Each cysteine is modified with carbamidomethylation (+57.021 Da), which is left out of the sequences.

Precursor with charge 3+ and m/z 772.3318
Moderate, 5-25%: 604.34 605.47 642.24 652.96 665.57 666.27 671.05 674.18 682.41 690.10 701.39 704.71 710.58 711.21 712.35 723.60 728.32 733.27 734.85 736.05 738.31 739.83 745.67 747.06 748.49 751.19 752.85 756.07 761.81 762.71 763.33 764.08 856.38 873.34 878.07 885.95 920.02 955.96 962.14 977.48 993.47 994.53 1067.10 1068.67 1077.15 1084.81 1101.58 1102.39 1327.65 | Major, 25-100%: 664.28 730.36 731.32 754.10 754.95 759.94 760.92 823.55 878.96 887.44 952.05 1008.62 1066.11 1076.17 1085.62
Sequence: IADLEQWGGM[Oxidation]MGAGHDYYER
Confidence: 50%
Competing matches: IADLEQWGGMM[Oxidation]GAGHDYYER (confidence 45%)
Observed mass: 2313.974 Da
Peak annotations (top candidate):
ion	m/z
y5-NH3+	728.32
y13++	730.36
y14++	823.55
b7+	856.38
y15++	887.44
y16++	952.05
y17++	1008.62
y18++	1066.11
y19++	1101.58

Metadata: The proteins were cleaved with trypsin. Spectra were acquired by CID fragmentation. Expect fragment mass errors of up to 0.5 m/z.